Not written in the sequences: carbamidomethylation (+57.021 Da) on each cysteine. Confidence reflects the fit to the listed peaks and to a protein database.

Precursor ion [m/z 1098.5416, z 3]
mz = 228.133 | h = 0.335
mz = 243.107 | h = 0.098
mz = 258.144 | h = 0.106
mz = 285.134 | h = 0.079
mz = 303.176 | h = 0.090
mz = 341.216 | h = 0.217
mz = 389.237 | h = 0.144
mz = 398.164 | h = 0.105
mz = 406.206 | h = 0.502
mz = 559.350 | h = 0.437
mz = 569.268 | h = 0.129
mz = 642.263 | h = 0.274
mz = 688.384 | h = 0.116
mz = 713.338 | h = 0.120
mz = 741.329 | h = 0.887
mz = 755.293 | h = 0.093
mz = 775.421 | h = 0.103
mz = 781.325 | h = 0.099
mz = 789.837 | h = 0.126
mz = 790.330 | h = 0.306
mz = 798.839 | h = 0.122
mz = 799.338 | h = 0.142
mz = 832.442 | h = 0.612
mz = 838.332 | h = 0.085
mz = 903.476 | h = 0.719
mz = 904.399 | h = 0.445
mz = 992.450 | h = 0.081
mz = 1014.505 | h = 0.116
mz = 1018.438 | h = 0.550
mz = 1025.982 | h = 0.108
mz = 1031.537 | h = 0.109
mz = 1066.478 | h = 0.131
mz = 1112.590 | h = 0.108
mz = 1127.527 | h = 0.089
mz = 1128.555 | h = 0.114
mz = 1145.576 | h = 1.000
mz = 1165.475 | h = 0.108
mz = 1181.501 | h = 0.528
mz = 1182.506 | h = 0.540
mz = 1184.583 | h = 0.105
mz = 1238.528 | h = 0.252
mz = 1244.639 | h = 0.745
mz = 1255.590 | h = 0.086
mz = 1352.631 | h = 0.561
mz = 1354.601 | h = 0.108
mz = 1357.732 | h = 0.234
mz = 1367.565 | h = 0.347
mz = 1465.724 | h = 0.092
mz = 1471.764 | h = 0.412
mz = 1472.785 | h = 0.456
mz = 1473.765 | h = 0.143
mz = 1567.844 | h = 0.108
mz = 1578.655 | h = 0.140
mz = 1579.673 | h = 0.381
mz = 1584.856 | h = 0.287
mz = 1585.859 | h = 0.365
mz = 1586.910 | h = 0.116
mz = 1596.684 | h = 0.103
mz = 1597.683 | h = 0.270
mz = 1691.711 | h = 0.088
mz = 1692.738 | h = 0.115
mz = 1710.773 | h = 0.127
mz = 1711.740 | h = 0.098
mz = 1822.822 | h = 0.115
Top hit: HFDNQVYNYGEQTIINLVNQAGSEGLLEK
Chance of being right: 0.99
Mods: none; Monoisotopic mass: 3292.6000 Da; Precursor mass error: +0.9 ppm; Bonds covered: 21 of 28; From protein: Phosphatidylinositol-3-phosphatase SAC1 (MEDL_58254, A0A8S3UIQ5); Residues: 255-283; Order not fixed by the main ion series: H1-F2, D3-Q5, Q12-T13, G25-L26, L27-K29
Marked peaks: 389.24 is y3; 559.35 is y5; 688.38 is y6; 775.42 is y7; 832.44 is y8; 903.48 is y9; 1031.54 is y10; 1145.58 is y11; 1244.64 is y12; 1357.73 is y13; 1471.76 is y14; 1584.86 is y15; 285.13 is b2; 642.26 is b5; 741.33 is b6; 904.40 is b7; 1018.44 is b8; 1181.50 is b9; 1238.53 is b10; 1367.57 is b11; 1596.68 is b13; 798.84 is b13++; 1822.82 is b15; 258.14 is y2-H2O; 1014.51 is y10-NH3; 1128.56 is y11-NH3; 1567.84 is y15-NH3; 1578.66 is b13-H2O; 789.84 is b13-H2O++; 790.33 is b13-NH3++; 1692.74 is b14-NH3; 713.34 is a6; 228.13 is int QV; 243.11 is int NQ; 341.22 is int IIN; 799.34 is b13++ isotope; 1182.51 is b9 isotope; 1585.86 is y15 isotope

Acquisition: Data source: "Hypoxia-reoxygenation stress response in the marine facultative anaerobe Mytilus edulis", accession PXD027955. The biological material was derived from Mytilus edulis. Experimental condition: material: digestive gland mitochondria; extract: phosphoprotein enrichment; treatment: normoxic control. Protease: trypsin. Measured on Q Exactive.